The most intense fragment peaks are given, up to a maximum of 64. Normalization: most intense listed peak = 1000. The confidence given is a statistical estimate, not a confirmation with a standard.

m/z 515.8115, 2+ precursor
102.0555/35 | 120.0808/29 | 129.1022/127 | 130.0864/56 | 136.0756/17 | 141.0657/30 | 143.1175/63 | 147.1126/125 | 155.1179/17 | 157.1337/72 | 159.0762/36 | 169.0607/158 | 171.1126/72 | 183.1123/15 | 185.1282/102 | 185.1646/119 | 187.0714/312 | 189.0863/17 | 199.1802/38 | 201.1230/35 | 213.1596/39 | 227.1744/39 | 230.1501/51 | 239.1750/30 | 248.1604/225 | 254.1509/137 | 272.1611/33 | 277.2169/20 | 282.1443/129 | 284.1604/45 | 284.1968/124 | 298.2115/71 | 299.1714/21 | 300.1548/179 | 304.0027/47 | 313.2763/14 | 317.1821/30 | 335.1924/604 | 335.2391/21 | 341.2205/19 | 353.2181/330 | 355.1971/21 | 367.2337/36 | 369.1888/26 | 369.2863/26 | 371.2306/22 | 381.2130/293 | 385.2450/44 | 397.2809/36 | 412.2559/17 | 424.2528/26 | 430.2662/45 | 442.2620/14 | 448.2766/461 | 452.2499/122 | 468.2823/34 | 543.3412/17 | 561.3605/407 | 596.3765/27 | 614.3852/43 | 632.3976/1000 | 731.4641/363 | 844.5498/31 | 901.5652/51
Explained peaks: {"147.11": "y1 +K", "248.16": "y2 +T", "335.19": "y3 +S", "448.28": "y4 +I", "561.36": "y5 +I", "632.40": "y6 +A", "731.46": "y7 +V", "844.55": "y8 +L", "901.57": "y9 +G", "187.07": "b2 +EG", "300.15": "b3 +L", "129.10": "y1-H2O", "130.09": "y1-NH3", "230.15": "y2-H2O", "317.18": "y3-H2O", "430.27": "y4-H2O", "614.39": "y6-H2O", "169.06": "b2-H2O", "282.14": "b3-H2O", "381.21": "b4-H2O", "452.25": "b5-H2O", "102.06": "a1", "159.08": "a2", "272.16": "a3", "143.12": "int. GL-CO", "157.13": "int. AI-CO", "171.11": "int. GL", "183.11": "int. IS-H2O", "185.13": "int. AI", "185.16": "int. LV-CO", "189.09": "int. ST", "199.18": "int. II-CO", "201.12": "int. IS", "213.16": "int. LV", "227.17": "int. II", "284.20": "int. LVA", "298.21": "int. AII", "341.22": "int. GLVA", "385.25": "int. AIIS", "397.28": "int. LVAI"}
Best candidate: EGLVAIISTK (99%)
Chemical formula: C46H83N11O15
Monoisotopic mass: 1029.6070 Da
Precursor mass error: +1.4 ppm
Explained intensity: 85%
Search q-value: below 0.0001

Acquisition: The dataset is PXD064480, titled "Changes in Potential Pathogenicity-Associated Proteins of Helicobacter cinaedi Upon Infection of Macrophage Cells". This sample is of Helicobacter cinaedi CCUG 18818 = ATCC BAA-847 origin. Conditions of this sample: strain: ATCC BAA-847. The proteins had been digested by trypsin. Run on Q Exactive HF.